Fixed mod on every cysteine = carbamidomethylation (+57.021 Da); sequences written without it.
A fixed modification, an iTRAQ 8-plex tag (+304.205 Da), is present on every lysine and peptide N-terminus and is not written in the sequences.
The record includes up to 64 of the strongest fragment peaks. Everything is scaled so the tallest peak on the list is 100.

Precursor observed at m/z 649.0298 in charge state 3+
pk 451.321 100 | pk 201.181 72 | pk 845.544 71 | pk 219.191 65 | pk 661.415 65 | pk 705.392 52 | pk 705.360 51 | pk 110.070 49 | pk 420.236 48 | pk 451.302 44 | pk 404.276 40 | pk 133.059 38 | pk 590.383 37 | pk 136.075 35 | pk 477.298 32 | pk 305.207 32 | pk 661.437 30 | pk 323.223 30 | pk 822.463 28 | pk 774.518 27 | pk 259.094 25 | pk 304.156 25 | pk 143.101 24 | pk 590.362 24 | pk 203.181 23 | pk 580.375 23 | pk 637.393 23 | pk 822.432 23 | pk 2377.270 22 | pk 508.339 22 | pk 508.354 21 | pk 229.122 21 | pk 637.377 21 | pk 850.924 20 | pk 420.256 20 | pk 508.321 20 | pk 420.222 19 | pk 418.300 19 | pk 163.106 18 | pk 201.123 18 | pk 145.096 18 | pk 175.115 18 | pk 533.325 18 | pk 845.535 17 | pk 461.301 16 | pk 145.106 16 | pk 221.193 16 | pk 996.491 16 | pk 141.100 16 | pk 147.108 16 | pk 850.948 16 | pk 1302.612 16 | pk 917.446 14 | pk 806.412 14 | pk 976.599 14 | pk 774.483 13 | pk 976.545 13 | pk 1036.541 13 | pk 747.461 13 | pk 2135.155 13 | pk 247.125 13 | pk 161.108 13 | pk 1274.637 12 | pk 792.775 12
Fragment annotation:
m/z 451.321: y1
m/z 477.298: b2
m/z 590.383: b3
m/z 661.415: b4
m/z 774.518: b5
m/z 822.463: y5
m/z 845.544: b6
m/z 976.599: b7
Ranked matches:
#1 TAIALAMFGGQEK: 99%
Mods: only the fixed ones; Theoretical neutral mass: 1944.0964 Da; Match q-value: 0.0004

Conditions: Sampled organism(s): Arachis hypogaea. Enzymatic digestion was performed using trypsin. The experiment used TripleTOF 5600 as its mass spectrometer.